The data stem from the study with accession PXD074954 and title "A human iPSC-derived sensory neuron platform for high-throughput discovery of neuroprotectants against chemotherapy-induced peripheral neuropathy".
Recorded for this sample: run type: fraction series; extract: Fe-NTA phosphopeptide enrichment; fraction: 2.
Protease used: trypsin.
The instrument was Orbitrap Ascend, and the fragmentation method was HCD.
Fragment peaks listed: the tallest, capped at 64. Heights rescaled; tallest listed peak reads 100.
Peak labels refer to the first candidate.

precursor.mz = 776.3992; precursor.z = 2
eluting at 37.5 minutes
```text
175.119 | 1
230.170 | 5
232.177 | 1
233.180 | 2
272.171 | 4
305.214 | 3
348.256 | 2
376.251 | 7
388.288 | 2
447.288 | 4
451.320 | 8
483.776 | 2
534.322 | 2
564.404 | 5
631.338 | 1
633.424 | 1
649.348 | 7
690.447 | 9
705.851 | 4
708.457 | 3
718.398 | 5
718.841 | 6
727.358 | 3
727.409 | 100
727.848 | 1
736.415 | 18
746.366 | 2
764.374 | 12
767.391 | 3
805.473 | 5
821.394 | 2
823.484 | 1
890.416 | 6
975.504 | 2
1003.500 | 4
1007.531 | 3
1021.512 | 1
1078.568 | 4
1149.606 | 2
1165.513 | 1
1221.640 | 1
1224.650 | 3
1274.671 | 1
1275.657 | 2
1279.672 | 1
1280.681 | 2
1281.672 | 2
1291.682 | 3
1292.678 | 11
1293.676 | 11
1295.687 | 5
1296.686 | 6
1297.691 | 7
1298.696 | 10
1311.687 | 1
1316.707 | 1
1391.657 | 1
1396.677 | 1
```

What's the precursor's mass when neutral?
It is 1550.784 Da, since (m/z − 1.00728) × 2 gives that value.

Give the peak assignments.
305.21 intact tag | 348.26 a1 | 376.25 b1 | 447.29 b2 | 451.32 y1 | 534.32 b3 | 564.40 y2 | 631.34 b4-H2O | 633.42 y3-H3PO4 | 649.35 b4 | 690.45 y4-H3PO4 | 727.41 precursor-H3PO4^2 | 746.37 b5-H2O | 764.37 b5 | 767.39 precursor-H2O^2 | 805.47 y5-H3PO4 | 821.39 b6 | 890.42 b7-H3PO4 | 1003.50 b8-H3PO4 | 1007.53 y7-H3PO4 | 1078.57 y8-H3PO4

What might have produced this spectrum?
#1 (tmtpro)-AASDDGS(ph)LK(tmtpro) [near certain]